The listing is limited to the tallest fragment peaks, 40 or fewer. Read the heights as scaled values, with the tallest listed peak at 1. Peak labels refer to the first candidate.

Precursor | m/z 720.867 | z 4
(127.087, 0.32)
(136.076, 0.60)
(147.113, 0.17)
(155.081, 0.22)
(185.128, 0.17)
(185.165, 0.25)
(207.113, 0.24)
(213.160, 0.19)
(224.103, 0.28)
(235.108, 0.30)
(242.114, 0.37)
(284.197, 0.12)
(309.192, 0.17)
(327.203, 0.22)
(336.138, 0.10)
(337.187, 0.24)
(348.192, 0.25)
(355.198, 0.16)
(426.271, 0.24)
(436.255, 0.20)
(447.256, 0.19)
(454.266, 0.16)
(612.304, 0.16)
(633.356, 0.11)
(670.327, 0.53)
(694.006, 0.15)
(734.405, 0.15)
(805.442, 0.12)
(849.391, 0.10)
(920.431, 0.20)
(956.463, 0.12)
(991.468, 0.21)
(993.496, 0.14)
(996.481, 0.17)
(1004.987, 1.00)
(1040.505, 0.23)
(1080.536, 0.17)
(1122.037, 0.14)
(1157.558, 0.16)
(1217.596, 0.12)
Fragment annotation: y1 (147.113), y4 (447.256), y6 (633.356), y7 (734.405), y8 (805.442), y10 (993.496), y11 (1080.536), y12 (1217.596), y18++ (956.463), y19++ (1004.987), y19+++ (670.327), y20++ (1040.505), y20+++ (694.006), y21++ (1122.037), y22++ (1157.558), b2 (155.081), b3 (242.114), b4 (355.198), b5 (454.266), y19-NH3++ (996.481), b3-H2O (224.103), b4-H2O (337.187), b5-H2O (436.255), a2 (127.087), a4 (327.203), a5 (426.271), internal IA (185.128), internal LV-CO (185.165), internal AY-CO (207.113), internal LV (213.160), internal AY (235.108), internal VIA (284.197), internal IAY (348.192), imm. Y (136.076)
Candidates, best first:
1. GPSLVIAYAPC(cam)INHGIHSGMATSVTQAK, probability 0.99
Calculated monoisotopic mass: 2879.4422 Da | Matched intensity: 90% | Backbone bonds with an ion: 17 of 27 | Protein: Pyruvate:ferredoxin oxidoreductase (nifJ, A0A857DFJ8) | Organism: Dehalobacter restrictus | Observed mass: 2879.439 Da | Residues whose order the peaks leave open: G1-P2, C11-I16, G19-M20, S23-V24, T25-A27
Apparently also in the isolation window: FGMLAAEETDLSR, 2+, precursor 720.35. Ions: b3 (336.138), y7 (849.391), y8 (920.431), y9 (991.468)

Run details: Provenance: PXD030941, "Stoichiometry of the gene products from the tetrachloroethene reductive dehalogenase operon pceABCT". The sample derives from Dehalobacter restrictus. The peptides come from proteins digested with trypsin. The mass spectrometer used was Orbitrap Exploris 480, with HCD as the fragmentation method.